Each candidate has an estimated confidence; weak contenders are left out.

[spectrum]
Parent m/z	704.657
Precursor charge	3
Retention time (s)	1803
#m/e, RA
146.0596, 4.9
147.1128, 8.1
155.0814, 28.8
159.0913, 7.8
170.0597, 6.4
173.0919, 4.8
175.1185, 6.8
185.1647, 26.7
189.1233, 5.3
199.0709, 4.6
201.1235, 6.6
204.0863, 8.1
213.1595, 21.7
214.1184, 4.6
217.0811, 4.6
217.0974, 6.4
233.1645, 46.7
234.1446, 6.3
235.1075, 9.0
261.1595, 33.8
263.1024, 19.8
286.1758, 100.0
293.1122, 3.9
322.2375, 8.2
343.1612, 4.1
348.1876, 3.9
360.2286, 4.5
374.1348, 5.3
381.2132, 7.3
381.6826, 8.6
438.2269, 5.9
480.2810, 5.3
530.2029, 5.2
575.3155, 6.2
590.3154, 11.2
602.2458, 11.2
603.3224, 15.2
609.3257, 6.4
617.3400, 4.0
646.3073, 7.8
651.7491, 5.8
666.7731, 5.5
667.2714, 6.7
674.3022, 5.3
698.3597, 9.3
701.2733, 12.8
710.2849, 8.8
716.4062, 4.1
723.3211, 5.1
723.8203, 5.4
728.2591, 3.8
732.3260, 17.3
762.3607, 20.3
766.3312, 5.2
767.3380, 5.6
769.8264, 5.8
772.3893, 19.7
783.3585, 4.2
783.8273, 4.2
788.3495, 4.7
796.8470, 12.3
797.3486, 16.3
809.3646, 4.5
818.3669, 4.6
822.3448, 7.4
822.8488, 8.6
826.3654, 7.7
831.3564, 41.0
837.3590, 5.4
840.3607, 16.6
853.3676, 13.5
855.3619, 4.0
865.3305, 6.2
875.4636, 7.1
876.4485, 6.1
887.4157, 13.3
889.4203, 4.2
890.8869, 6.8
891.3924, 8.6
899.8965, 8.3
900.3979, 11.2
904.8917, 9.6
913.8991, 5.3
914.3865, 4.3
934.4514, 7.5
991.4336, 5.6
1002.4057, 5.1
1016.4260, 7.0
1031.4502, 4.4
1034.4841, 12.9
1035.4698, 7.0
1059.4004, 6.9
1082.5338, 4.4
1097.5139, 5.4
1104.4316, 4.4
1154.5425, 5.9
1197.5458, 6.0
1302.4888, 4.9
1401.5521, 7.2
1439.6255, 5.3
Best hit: FIVNEGHHYGHGDESFPGL (99%)
PTMs: none; Elemental formula: C96H130N26O29; Protein match: Larval serum protein 2 (Lsp2, Q24388); Position in protein: 378-396; Species: Drosophila melanogaster; Cleavage: one end was not made by the enzyme; Residues whose order the peaks leave open: F1-I2, N4-H8, G12-D13, G18-L19
Annotation:
189.1233: y2
233.1645: a2
261.1595: b2
286.1758: y3
343.1612: internal VNE
360.2286: b3
646.3073: b11²⁺
723.3211: b13-H2O²⁺
723.8203: b13-NH3²⁺
732.3260: b13²⁺
796.8470: b14²⁺
797.3486: b14²⁺ M+1
831.3564: b15-H2O²⁺
840.3607: b15²⁺
904.8917: b16-H2O²⁺
913.8991: b16²⁺
934.4514: b8
1097.5139: b9
1154.5425: b10

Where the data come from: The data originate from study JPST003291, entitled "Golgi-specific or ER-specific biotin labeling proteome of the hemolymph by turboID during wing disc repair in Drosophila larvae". Sample from Drosophila melanogaster. Recorded for this sample: material: larval hemolymph; genotype: fat body Mgat2-V5-TurboID (Golgi-targeted); treatment: wing disc ablation. Enzyme used for proteolysis: trypsin. How were the spectra acquired? On Q Exactive, using HCD.